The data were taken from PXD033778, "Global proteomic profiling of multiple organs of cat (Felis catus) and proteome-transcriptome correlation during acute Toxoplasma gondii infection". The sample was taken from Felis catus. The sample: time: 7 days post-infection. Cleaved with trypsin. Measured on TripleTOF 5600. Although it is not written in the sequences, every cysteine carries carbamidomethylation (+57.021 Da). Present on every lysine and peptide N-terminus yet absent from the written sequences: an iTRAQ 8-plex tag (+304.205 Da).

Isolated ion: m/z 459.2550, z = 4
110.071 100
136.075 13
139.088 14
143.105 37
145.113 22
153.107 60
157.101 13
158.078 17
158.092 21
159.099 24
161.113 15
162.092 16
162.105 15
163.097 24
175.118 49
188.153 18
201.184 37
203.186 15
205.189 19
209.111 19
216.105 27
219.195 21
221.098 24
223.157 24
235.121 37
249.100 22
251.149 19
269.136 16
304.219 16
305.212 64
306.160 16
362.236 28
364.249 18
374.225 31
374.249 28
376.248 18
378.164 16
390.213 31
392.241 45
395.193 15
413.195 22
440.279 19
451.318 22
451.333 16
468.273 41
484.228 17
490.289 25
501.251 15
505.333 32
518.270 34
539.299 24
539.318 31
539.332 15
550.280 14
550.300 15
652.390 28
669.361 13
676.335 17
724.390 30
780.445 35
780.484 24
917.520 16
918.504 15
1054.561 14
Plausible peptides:
#1 SIFQHIQSAQSQR [0.99]
Chemical formula: C72[13C]7H128N25[15N]O24 | Theoretical neutral mass: 1832.9800 Da | Precursor mass error: +5.9 ppm | Matched intensity: 32% | Species: Felis catus | Residues the ladder does not order: I6-Q7, S8-A9, S11-Q12
Peak annotations: 110.071 (H immonium) | 305.212 (whole tag) | 175.118 (y1+) | 392.241 (b1+) | 780.445 (b4+) | 518.270 (y4+) | 505.333 (b2+) | 390.213 (y3+) | 652.390 (b3+) | 158.092 (y1-NH3+) | 364.249 (a1+) | 676.335 (y6+) | 917.520 (b5+) | 501.251 (y4-NH3+)